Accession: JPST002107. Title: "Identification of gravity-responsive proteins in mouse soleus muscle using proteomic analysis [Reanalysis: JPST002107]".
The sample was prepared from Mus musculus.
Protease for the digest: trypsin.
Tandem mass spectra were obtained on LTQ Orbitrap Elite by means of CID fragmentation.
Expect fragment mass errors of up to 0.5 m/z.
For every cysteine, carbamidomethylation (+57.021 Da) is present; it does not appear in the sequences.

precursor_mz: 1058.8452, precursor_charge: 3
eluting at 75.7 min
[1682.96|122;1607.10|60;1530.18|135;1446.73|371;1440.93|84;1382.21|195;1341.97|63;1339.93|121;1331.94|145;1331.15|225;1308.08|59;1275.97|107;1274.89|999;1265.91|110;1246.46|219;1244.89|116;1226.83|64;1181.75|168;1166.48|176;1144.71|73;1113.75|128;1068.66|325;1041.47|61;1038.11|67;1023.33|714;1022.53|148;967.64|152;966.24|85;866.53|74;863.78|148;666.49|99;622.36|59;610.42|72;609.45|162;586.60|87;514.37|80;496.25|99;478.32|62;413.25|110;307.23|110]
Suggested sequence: PSVETLGCTSVICSDKTGTLTTNQMSVCK (0.90)
Chemical formula: C128H220N36O49S4; Theoretical neutral mass: 3173.4713 Da; Intensity explained: 61%; Bonds covered: 16 of 28; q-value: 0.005; Source protein: Sarcoplasmic/endoplasmic reticulum calcium ATPase 1 (Atp2a1, Q8R429); Order not shown by the fragments: P1-E4, T9-V11, C13-D15, G18-T19, N23-M25, S26-V27, C28-K29
Fragment ions: 307.23 is y2+; 866.53 is y7+; 967.64 is y8+; 1068.66 is y9+; 1181.75 is y10+; 1339.93 is y12+; 1440.93 is y13+; 966.24 is y17++; 1022.53 is y18++; 1166.48 is y21++; 1246.46 is y22++; 1274.89 is y23++; 1331.15 is y24++; 413.25 is b4+; 514.37 is b5+; 1244.89 is b12+; 1607.10 is b15+; 1341.97 is b25++; 609.45 is b6-H2O+; 666.49 is b7-H2O+; 1113.75 is b11-H2O+; 1226.83 is b12-H2O+; 1265.91 is y23-H2O++ or y11-NH3+; 610.42 is b6-H2O+ iso1